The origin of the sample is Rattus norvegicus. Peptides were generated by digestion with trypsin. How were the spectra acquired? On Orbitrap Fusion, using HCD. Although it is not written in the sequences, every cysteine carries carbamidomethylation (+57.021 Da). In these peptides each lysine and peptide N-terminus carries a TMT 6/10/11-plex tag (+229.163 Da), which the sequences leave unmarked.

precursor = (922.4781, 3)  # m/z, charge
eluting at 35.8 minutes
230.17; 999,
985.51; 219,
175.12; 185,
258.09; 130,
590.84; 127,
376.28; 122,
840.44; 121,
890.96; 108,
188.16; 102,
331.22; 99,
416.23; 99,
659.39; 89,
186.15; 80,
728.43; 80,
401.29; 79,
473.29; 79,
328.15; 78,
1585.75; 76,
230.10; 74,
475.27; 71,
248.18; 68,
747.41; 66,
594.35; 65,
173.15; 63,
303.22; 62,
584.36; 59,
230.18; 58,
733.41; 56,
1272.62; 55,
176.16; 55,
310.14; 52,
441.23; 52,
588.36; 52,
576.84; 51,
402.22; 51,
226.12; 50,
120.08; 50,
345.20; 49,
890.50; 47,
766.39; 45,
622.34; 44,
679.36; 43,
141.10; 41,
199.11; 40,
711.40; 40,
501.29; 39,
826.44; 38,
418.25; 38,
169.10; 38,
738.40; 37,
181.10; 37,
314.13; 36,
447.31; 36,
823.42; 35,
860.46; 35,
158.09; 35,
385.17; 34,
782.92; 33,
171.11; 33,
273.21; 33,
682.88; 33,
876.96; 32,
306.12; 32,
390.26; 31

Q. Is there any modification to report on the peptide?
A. No, there is none to report.

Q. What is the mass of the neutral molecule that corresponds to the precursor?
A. The calculation (m/z − 1.00728) × 3 returns 2764.412 Da.

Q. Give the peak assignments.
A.
* 175.12 = y1+
* 401.29 = y3+
* 728.43 = y6+
* 985.51 = y8+
* 1272.62 = y11+
* 1585.75 = y14+
* 331.22 = b1+
* 418.25 = b2+
* 475.27 = b3+
* 622.34 = b4+
* 679.36 = b5+
* 766.39 = b6+
* 823.42 = b7+
* 590.84 = b8++
* 682.88 = b10++
* 747.41 = b11++
* 782.92 = b12++
* 826.44 = b13++
* 890.96 = b14++
* 158.09 = y1-NH3+
* 711.40 = y6-NH3+
* 738.40 = b11-H2O++
* 303.22 = a1+
* 390.26 = a2+
* 594.35 = a4+
* 310.14 = int PTE-H2O
* 314.13 = int PSE
* 328.15 = int PTE
* 385.17 = int PSEA
* 441.23 = int PTEL
* 120.08 = imm(F)
* 230.17 = whole tag

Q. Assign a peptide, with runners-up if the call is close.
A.
1. TSGFGSGKPSEASEPCPTELLR: 0.99

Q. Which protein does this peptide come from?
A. Microtubule crosslinking factor 1 (Mtcl1, A0A8I6AVZ7), residues 777 to 798.

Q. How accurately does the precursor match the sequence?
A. Calculated m/z: 922.4775; error: +0.6 ppm.